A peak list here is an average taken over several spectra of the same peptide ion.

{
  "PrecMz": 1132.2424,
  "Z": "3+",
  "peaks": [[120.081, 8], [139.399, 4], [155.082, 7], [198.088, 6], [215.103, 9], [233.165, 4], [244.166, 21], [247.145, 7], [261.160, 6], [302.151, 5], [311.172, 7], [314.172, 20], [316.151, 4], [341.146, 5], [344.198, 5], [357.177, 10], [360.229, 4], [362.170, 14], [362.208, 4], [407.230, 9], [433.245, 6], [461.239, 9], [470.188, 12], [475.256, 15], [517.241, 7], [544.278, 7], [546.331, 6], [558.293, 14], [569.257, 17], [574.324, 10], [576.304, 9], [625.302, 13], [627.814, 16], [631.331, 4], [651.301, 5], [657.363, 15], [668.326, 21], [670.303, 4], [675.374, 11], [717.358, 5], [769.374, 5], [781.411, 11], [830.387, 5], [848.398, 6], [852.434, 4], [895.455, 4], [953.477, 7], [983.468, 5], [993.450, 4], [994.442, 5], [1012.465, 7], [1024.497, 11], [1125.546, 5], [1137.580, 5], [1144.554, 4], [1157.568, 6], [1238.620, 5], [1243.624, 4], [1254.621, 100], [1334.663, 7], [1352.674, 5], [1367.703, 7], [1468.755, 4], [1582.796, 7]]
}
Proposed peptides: {"VDVFLTPENEVVIN[Deamidated]EINTLPGFTNISMYPK": 0.70, "VDVFLTPEN[Deamidated]EVVINEINTLPGFTNISMYPK": 0.20, "VDVFLTPENEVVINEIN[Deamidated]TLPGFTNISMYPK": 0.05}
Protein: D-alanine--D-alanine ligase A (ddlA, P0A6J8) | Residues: 301-330 | Protein's organism: Escherichia coli
Annotated peaks, assuming the first: 120.081 -> imm(F), 155.082 -> internal-PG, 215.103 -> b2, 233.165 -> internal-FL-CO, 244.166 -> y2, 247.145 -> internal-VF, 261.160 -> internal-FL, 302.151 -> internal-PGF, 314.172 -> b3, 341.146 -> internal-PEN, 344.198 -> internal-FLT-H2O, 357.177 -> internal-EIN, 360.229 -> internal-VFL, 362.170 -> internal-DVF, 362.208 -> internal-FLT, 407.230 -> y3, 433.245 -> a4, 461.239 -> b4, 470.188 -> internal-PENE, 475.256 -> internal-DVFL, 517.241 -> internal-PGFTN, 546.331 -> a5, 569.257 -> internal-PENEV, 574.324 -> b5, 625.302 -> y5, 627.814 -> y11 2+, 657.363 -> b6-H2O, 668.326 -> internal-PENEVV, 675.374 -> b6, 852.434 -> y7, 953.477 -> y8, 1144.554 -> b10, 1157.568 -> y10, 1238.620 -> y22-H2O 2+, 1243.624 -> b11, 1254.621 -> y11, 1367.703 -> y12, 1468.755 -> y13, 1582.796 -> y14

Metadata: The sample derives from Escherichia coli. Fragmentation by HCD.